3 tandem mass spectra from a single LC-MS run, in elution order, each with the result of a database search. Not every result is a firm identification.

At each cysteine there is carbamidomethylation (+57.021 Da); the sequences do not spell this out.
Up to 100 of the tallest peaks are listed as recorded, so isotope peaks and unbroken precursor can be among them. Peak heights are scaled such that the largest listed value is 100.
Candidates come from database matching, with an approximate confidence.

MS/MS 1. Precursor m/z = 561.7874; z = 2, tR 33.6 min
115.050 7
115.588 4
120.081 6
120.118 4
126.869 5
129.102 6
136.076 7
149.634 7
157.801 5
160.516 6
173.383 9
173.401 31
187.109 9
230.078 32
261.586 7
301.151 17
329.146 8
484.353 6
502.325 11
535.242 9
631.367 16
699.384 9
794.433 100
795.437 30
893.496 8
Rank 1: unknown

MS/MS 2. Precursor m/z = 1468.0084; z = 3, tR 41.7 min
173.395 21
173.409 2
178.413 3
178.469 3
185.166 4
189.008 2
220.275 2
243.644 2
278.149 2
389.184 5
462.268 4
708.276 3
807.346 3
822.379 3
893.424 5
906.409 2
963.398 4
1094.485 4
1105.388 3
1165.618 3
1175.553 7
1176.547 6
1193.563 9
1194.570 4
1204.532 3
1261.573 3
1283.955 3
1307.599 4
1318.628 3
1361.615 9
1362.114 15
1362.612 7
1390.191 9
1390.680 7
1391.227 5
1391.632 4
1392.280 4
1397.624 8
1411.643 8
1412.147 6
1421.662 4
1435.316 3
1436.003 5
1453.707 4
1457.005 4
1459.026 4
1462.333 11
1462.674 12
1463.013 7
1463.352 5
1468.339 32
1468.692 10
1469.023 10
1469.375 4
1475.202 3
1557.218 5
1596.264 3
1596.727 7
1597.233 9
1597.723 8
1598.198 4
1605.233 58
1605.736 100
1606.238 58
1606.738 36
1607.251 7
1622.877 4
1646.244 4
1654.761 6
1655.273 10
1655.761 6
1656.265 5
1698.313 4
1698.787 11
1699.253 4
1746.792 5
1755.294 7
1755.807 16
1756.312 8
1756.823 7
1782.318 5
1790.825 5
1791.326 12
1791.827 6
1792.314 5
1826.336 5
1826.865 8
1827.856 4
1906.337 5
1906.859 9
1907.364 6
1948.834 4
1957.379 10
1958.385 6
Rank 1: no confident match

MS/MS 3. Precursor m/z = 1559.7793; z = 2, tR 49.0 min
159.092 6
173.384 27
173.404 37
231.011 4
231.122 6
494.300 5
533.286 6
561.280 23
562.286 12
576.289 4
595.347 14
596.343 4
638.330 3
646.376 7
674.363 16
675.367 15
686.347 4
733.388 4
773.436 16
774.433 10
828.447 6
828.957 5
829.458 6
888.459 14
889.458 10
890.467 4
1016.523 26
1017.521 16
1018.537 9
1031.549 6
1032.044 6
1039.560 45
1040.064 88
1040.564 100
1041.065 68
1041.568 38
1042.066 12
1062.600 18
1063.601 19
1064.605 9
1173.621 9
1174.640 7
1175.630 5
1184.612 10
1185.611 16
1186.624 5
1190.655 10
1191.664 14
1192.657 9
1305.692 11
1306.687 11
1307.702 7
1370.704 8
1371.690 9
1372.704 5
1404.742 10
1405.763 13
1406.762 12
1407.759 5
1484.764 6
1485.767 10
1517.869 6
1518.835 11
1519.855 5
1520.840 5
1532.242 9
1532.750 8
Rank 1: unknown

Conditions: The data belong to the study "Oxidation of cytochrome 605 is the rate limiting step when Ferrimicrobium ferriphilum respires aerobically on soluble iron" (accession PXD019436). The sample was taken from Ferrimicrobium acidiphilum DSM 19497. The proteins were cleaved with trypsin. These are HCD spectra acquired on Orbitrap Fusion.